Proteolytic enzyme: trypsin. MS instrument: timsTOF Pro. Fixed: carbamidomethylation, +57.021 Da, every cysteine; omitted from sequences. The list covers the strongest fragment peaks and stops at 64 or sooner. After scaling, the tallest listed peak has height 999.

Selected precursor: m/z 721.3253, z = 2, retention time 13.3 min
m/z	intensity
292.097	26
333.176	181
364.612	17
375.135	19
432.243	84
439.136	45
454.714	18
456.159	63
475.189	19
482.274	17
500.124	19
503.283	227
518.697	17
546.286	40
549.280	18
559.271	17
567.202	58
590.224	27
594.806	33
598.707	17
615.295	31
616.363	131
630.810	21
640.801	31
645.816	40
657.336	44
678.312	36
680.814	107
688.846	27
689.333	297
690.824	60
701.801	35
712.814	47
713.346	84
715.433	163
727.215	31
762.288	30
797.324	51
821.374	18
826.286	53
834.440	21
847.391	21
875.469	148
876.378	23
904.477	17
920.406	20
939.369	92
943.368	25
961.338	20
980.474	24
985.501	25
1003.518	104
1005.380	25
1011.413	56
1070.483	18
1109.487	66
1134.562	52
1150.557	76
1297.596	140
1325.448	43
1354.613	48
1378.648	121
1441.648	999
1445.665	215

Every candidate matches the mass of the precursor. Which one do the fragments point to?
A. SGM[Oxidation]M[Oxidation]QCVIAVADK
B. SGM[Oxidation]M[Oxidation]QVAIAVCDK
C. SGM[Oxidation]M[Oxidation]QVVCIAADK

The peptide is SGM[Oxidation]M[Oxidation]QCVIAVADK (A).

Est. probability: 99%
Fragment annotation:
292.097,b3
333.176,y3
375.135,b4-CH4SO
432.243,y4
439.136,b4
503.283,y5
616.363,y6
712.814,prec-NH3++
715.433,y7
727.215,b6
762.288,b7-CH4SO
826.286,b7
875.469,y8
939.369,b8
985.501,y9-H2O
1003.518,y9
1109.487,b10
1150.557,y10
1297.596,y11
1354.613,y12
1441.648,prec